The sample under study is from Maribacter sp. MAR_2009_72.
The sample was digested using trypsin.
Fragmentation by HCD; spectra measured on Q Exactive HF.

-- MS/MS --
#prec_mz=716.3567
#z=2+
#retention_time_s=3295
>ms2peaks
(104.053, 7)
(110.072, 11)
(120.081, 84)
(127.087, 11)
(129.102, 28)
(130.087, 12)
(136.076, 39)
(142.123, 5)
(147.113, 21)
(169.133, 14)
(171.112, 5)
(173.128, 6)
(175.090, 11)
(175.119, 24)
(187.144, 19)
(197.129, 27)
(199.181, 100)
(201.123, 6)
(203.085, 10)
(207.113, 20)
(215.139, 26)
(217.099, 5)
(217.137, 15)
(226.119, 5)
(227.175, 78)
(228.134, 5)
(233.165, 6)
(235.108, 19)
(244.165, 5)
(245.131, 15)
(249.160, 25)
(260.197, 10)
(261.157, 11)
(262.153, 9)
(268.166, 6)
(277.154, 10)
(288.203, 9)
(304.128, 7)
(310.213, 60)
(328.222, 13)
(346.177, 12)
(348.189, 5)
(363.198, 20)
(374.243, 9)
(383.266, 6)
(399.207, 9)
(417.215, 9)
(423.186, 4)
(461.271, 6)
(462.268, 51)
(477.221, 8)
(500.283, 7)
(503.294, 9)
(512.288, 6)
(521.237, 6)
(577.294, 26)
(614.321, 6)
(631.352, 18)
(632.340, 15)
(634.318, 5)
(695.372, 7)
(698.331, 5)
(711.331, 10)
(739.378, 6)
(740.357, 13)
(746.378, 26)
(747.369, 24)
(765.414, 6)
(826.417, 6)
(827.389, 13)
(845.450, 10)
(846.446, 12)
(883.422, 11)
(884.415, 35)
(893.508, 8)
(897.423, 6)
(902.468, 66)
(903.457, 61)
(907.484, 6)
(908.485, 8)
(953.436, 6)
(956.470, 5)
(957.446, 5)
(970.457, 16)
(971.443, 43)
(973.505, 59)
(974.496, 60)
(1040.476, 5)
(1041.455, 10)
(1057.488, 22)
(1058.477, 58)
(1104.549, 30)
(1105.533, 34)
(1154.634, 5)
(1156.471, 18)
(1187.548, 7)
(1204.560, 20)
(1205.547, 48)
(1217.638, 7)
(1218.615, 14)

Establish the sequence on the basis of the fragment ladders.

The precursor ion at m/z 716.3567 carries charge 2+, so its neutral mass is 1430.699 Da.

y ions read from the C-terminal end; the starting point is water plus a proton (19.018):
y1 175.119: +156.101 = R
y2 262.153: +87.034 = S
y3 363.198: +101.045 = T
y4 462.268: +99.070 = V
y5 577.294: +115.026 = perhaps D
y6 740.357: +163.063 = Y
y7 827.389: +87.032 = S
y8 884.415: +57.026 = G
y9 971.443: +87.028 = S
y10 1058.477: +87.034 = S
y11 1205.547: +147.070 = F
Step from the final y ion to the whole peptide (MH+): 226.16 = perhaps L/I + L/I

From the N-terminus, the b series, with one proton (1.007) as its origin:
b2 227.175: +226.168 = perhaps L/I + L/I
b3 374.243: +147.068 = F
b4 461.271: +87.028 = S
b(n) 970.457: +509.186 = a gap, not read here

That gives {226.168}FSSGSY{115.026}VTSR; these steps do not settle the rest.

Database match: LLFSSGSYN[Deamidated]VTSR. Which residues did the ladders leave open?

226.168: LL, 226.168 by calculation
115.026: N[Deamidated], 115.027 by calculation
The peptide's calculated mass is 1430.704 Da.

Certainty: 99%
Matched peaks:
m/z 120.081: imm. F
m/z 136.076: imm. Y
m/z 175.119: y1
m/z 199.181: a2
m/z 227.175: b2
m/z 262.153: y2
m/z 346.177: y3-17
m/z 348.189: LFS internal
m/z 363.198: y3
m/z 374.243: b3
m/z 461.271: b4
m/z 462.268: y4
m/z 477.221: y9-18(2+)
m/z 577.294: y5
m/z 740.357: y6
m/z 827.389: y7
m/z 884.415: y8
m/z 953.436: b9-17
m/z 970.457: b9
m/z 971.443: y9
m/z 1040.476: y10-18
m/z 1041.455: y10-17
m/z 1058.477: y10
m/z 1205.547: y11